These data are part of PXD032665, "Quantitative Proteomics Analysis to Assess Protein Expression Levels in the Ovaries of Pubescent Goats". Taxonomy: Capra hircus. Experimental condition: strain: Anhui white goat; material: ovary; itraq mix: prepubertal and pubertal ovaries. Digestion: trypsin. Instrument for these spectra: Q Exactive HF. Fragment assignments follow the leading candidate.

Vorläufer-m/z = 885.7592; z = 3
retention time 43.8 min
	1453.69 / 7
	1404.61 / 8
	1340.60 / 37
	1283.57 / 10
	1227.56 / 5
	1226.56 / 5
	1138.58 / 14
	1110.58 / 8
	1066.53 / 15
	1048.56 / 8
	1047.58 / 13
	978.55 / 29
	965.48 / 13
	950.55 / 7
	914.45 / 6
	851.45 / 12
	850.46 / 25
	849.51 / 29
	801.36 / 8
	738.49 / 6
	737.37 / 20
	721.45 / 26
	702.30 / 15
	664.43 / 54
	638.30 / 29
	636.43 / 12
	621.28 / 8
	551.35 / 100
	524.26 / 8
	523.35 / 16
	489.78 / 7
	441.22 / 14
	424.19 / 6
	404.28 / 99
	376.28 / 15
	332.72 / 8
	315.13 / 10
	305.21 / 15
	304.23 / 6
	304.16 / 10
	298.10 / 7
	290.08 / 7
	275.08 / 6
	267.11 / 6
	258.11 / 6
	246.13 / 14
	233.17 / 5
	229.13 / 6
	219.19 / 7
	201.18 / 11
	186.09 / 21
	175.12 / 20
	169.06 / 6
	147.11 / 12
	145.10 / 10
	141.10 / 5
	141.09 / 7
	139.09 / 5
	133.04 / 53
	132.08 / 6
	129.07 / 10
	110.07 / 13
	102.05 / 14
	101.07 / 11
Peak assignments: imm. Q (101.07); imm. E (102.05); imm. H (110.07); imm. C(cam) (133.04); y1 (175.12); internal GQ (186.09); internal QE (258.11); internal HE (267.11); internal GGC[Carbamidomethyl] (275.08); internal EC[Carbamidomethyl] (290.08); y2 (304.16); internal GQE (315.13); a1 (376.28); b1 (404.28); y3-NH3 (424.19); y3 (441.22); a2 (523.35); b2 (551.35); a3 (636.43); y5-CH4SO (638.30); b3 (664.43); y5 (702.30); b4 (721.45); y6-CH4SO (737.37); y6 (801.36); b5 (849.51); y7 (914.45); y8-CH4SO (965.48); b6 (978.55); y9-CH4SO (1066.53); b7 (1138.58); y10-CH4SO (1226.56); y10-CH4SO iso1 (1227.56); y11-CH4SO (1283.57); y12-CH4SO (1340.60); y12 (1404.61); y13-CH4SO (1453.69)
Likeliest peptide: [iTRAQ8plex]-VFIGQEC[Carbamidomethyl]IGGC[Carbamidomethyl]TDLVNM[Oxidation]HER (near certain)
Monoisotopic mass: 2654.2558 Da; Error: -0.0 ppm; Share of listed intensity explained: 76%; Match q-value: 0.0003; Precursor neutral mass: 2654.256 Da; Residues whose order the peaks leave open: G9-D13, N16-M17